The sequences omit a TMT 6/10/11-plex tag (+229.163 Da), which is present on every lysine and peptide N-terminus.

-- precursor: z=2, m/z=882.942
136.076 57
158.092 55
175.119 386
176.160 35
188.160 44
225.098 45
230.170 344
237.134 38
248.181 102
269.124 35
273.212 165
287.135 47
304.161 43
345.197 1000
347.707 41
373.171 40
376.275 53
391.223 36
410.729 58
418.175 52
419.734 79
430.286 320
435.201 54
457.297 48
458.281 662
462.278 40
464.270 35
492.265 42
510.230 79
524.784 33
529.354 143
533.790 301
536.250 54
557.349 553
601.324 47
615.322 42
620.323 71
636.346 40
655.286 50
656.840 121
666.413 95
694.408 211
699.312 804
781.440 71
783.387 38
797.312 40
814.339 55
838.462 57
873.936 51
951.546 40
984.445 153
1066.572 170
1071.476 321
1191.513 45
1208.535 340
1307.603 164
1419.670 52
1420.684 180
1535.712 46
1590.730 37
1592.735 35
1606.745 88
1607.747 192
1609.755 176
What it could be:
1. DIVHSGLDYTMER	high
Molecular formula: C73[13C]4H122N19[15N]O25S
Share of listed intensity explained: 82%
Bonds covered: 12 of 12
Source protein: Glutamate dehydrogenase, mitochondrial (Gdh, P54385)
Measured neutral mass: 1763.869 Da
Fragment matches: 136.08 is Y immonium | 158.09 is y1-NH3 | 175.12 is y1 | 225.10 is internal HS | 230.17 is whole tag | 237.13 is internal VH | 287.14 is y2-NH3 | 304.16 is y2 | 345.20 is b1 | 373.17 is internal SGLD | 410.73 is b6-H2O^2+ | 418.18 is y3-NH3 | 419.73 is b6^2+ | 430.29 is a2 | 435.20 is y3 | 458.28 is b2 | 524.78 is b8-H2O^2+ | 529.35 is a3 | 533.79 is b8^2+ | 536.25 is y4 | 557.35 is b3 | 615.32 is b9^2+ | 656.84 is b10-H2O^2+ | 666.41 is a4 | 694.41 is b4 | 699.31 is y5 | 781.44 is b5 | 797.31 is y6-NH3 | 814.34 is y6 | 838.46 is b6 | 873.94 is precursor-H2O^2+ | 951.55 is b7 | 984.45 is y8 | 1066.57 is b8 | 1071.48 is y9 | 1191.51 is y10-NH3 | 1208.54 is y10 | 1307.60 is y11 | 1420.68 is y12

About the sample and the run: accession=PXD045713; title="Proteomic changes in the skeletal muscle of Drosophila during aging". Sampled organism(s): Drosophila melanogaster. The proteins had been digested by trypsin. Data were collected with HCD fragmentation on Orbitrap Fusion.